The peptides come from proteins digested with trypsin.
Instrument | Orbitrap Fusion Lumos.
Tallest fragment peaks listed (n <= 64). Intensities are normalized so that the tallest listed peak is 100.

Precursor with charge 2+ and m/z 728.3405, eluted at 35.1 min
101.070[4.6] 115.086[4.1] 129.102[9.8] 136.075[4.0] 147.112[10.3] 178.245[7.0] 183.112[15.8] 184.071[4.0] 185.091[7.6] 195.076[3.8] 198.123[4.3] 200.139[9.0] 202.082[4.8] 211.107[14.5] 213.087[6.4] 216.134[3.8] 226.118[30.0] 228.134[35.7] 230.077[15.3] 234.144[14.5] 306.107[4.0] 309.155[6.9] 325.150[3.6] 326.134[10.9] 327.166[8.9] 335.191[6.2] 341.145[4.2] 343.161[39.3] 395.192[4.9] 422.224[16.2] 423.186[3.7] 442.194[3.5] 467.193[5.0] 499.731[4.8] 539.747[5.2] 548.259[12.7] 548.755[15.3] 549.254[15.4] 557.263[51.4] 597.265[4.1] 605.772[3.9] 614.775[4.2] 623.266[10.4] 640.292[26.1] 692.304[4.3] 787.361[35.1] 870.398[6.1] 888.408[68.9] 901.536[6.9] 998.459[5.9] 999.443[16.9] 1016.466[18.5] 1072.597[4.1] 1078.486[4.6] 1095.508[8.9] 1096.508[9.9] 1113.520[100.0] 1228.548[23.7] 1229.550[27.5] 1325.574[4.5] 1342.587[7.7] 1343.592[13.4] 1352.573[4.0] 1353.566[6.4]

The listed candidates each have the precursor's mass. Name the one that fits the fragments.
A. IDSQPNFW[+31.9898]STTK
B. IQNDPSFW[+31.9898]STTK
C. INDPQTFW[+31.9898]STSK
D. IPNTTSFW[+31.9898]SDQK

C (INDPQTFW[+31.9898]STSK).

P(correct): 90%
Peak assignments: 1113.520 is y9 | 888.408 is y7 | 557.263 is y9++ | 343.161 is b3 | 228.134 is b2 | 787.361 is y6 | 226.118 is PQ internal | 1229.550 is y10 13C | 640.292 is y5 | 1228.548 is y10 | 1016.466 is y8 | 999.443 is y8-NH3 | 422.224 is y4 | 549.254 is y9-NH3++ 13C | 230.077 is ND internal | 548.755 is y9-NH3++ | 211.107 is b2-NH3 | 234.144 is y2 | 548.259 is y9-H2O++ | 326.134 is b3-NH3 | 623.266 is y5-NH3 | 147.112 is y1 | 1096.508 is y9-H2O 13C | 129.102 is y1-H2O | 200.139 is a2 | 327.166 is PQT internal | 1095.508 is y9-H2O | 1342.587 is y11 | 185.091 is DP-CO internal | 309.155 is PQT-H2O internal | 213.087 is DP internal | 335.191 is y3 | 870.398 is y7-H2O | 998.459 is y8-H2O | 467.193 is TFW[+31.9898] internal | 202.082 is ND-CO internal | 499.731 is y8-H2O++ | 101.070 is immonium Q | 1325.574 is y11-NH3 | 198.123 is PQ-CO internal | 692.304 is PQTFW[+31.9898] internal | 614.775 is y10++ | 341.145 is DPQ internal | 306.107 is W[+31.9898]S internal | 605.772 is y10-H2O++ | 216.134 is y2-H2O | 423.186 is b4-NH3 | 325.150 is b3-H2O | 442.194 is DPQT internal